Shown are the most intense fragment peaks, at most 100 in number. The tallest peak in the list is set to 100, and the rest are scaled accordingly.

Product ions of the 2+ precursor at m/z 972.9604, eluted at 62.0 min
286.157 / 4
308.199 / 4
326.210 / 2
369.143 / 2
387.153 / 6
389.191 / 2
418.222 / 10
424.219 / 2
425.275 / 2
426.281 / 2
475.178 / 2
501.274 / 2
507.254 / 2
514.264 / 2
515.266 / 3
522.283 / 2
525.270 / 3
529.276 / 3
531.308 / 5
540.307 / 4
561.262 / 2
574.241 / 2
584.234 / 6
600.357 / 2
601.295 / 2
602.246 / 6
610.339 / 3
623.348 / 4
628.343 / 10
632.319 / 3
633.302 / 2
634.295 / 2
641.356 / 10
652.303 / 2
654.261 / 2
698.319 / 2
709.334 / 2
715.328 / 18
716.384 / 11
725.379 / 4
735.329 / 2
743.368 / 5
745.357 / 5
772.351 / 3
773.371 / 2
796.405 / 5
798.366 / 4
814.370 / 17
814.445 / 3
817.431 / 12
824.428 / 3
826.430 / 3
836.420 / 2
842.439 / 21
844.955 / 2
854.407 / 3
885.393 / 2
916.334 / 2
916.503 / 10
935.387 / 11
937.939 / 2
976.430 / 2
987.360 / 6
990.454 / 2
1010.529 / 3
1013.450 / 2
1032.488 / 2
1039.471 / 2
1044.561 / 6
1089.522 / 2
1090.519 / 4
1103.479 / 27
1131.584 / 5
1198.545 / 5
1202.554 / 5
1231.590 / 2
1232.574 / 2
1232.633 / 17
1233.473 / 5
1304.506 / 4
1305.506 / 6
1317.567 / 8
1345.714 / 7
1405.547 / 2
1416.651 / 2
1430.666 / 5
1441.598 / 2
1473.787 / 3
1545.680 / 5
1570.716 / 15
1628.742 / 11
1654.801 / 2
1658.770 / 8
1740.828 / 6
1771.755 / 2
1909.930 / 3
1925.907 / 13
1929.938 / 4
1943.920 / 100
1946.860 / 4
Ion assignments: 935.387 = y8; 1103.479 = y10; 1202.554 = y11; 1317.567 = y12; 1416.651 = y13; 1570.716 = y15; 814.370 = y16^2; 1740.828 = y17; 529.276 = b6; 628.343 = b7; 743.368 = b8; 842.439 = b9; 1010.529 = b11; 1039.471 = y10-CH4SO; 610.339 = b7-H2O; 824.428 = b9-H2O; 814.445 = a9
Sequence: GFIGPGVDVPAPDM(ox)NTGER
Conf.: 90%
Calculated mass: 1943.9047 Da
Mass error: +0.8 ppm
Matched intensity: 25%
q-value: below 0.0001
Protein: Glutamate dehydrogenase 2, mitochondrial (GLUD2, P49448)
Location: 213-231
Neutral mass: 1943.906 Da
Stretches of unproven order: G1-F2, P5-G6, P10-A11, P12-R19

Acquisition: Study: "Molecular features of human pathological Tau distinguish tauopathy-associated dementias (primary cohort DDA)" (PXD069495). Sample species: Homo sapiens. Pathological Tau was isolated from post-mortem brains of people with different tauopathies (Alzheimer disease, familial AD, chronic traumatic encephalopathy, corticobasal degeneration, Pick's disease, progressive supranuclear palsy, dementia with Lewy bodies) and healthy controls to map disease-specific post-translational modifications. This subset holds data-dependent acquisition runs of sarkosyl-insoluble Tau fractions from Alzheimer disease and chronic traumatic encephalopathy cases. Conditions of this sample: material: cerebral cortex; clinical group: chronic traumatic encephalopathy; extract: sarkosyl-insoluble fraction. Protease used: trypsin. The mass spectrometer used for acquisition was timsTOF Pro.